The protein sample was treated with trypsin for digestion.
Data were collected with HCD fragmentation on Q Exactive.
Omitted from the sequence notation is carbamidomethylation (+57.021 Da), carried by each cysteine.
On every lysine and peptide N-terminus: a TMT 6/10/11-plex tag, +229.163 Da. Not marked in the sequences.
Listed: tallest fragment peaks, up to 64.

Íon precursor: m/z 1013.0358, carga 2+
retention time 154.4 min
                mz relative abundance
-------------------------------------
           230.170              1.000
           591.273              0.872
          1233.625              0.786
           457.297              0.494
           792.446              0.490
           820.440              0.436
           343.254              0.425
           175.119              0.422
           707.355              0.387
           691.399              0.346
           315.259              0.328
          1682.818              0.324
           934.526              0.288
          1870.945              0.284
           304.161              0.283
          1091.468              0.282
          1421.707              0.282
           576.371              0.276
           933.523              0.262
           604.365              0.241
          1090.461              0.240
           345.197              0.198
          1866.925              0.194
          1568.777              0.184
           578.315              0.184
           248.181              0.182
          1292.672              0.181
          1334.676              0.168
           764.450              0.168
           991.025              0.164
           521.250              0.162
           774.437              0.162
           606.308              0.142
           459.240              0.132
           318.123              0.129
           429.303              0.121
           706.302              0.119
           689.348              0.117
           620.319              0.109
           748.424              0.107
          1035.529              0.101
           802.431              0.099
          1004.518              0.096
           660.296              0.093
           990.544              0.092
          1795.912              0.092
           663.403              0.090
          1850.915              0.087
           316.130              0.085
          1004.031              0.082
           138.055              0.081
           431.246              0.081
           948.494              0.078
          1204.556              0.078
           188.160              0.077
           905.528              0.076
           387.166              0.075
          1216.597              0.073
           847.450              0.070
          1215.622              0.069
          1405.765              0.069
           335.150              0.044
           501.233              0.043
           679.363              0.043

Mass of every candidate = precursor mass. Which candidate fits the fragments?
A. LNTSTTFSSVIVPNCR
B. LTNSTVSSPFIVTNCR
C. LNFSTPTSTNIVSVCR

Candidate C, LNFSTPTSTNIVSVCR.

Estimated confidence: confident
Fragment matches:
y(1) 175.119
y(2) 335.150
y(4) 521.250
y(5) 620.319
y(7) 847.450
y(8) 948.494
y(9) 1035.529
y(11) 1233.625
y(12) 1334.676
y(13) 1421.707
y(14) 1568.777
y(15) 1682.818
b(1) 343.254
b(2) 457.297
b(3) 604.365
b(4) 691.399
b(5) 792.446
b(7) 990.544
b(10) 1292.672
b(11) 1405.765
y(2)-NH3 318.123
y(11)-H2O 1215.622
y(11)-NH3 1216.597
b(5)-H2O 774.437
a(1) 315.259
a(2) 429.303
a(3) 576.371
a(4) 663.403
a(5) 764.450
parent-H2O++ 1004.031
parent-NH3++ 1004.518
int(PTSTN) 501.233
cleaved tag 230.170